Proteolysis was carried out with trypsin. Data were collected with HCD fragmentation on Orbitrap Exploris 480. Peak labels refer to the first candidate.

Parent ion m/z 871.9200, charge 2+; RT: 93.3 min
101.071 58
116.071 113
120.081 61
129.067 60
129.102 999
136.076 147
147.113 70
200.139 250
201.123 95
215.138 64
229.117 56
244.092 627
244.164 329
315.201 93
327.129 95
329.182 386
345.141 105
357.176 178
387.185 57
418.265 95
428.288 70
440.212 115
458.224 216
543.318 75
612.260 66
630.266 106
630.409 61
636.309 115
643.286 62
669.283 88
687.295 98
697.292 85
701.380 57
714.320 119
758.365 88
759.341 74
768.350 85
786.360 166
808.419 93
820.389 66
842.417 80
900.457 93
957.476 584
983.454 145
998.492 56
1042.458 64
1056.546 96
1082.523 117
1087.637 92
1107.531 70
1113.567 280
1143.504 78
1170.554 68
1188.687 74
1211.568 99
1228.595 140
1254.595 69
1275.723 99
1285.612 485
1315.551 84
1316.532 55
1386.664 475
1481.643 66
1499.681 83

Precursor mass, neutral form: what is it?
Neutral mass = 2 × (m/z − 1.00728) = 1741.825 Da.

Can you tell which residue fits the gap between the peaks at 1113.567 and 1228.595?
The residue mass of aspartate (D) is 115.027, which matches the gap of 115.028.

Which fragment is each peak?
101.07: a2; 116.07: y1; 129.07: b2; 200.14: int(AK); 201.12: int(DI-CO); 215.14: int(IT); 229.12: int(DI); 244.09: b3; 244.16: y2; 315.20: y3; 329.18: a4; 357.18: b4; 387.19: int(GDIT); 428.29: y4; 440.21: b5-H2O; 458.22: b5; 543.32: y5; 612.26: b7-H2O; 630.27: b7; 669.28: b8-H2O; 687.30: b8; 758.37: a9; 768.35: b9-H2O; 786.36: b9; 900.46: y8; 957.48: y9; 1056.55: y10; 1113.57: y11; 1211.57: y12-NH3; 1228.60: y12; 1285.61: y13; 1315.55: b14; 1386.66: y14; 1499.68: b16

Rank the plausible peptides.
1) AGDITGDGVGGNWDLAKP, confident
Looks chimeric with: AIHQDAPSYVEQSTESQILVTGIK (3+, m/z 872.12): 147.11: y1; 418.27: y4; 636.31: b6; 820.39: b8; 983.45: b9; 1082.52: b10; 1087.64: y10; 1188.69: y11